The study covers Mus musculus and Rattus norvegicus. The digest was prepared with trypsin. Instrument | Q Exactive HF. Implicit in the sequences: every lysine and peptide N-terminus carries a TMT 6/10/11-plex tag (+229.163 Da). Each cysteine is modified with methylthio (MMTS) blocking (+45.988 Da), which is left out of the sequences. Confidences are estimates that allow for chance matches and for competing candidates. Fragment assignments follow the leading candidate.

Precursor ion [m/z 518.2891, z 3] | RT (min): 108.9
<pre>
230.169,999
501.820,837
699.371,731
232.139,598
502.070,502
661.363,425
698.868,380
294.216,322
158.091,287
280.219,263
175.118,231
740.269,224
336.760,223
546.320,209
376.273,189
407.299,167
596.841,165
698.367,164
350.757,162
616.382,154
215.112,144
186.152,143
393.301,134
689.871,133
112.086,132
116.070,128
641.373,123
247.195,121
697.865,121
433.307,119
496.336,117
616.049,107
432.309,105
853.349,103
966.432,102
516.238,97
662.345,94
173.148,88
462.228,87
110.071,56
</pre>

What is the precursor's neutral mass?
(m/z − 1.00728) × 3 = 1551.845 Da.

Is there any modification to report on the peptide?
No, there is none to report.

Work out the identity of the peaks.
175.12 y1, 232.14 y2, 462.23 y4, 740.27 y6, 853.35 y7, 966.43 y8, 294.22 b1++, 350.76 b2++, 407.30 b3++, 546.32 b5++, 596.84 b6++, 661.36 b7++, 689.87 b8++, 158.09 y1-NH3, 215.11 y2-NH3, 112.09 Imm-R-NH3, 230.17 tag ion

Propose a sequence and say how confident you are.
- KLLCETEGR (firm)

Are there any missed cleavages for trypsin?
Number missed: 1, directly after K1.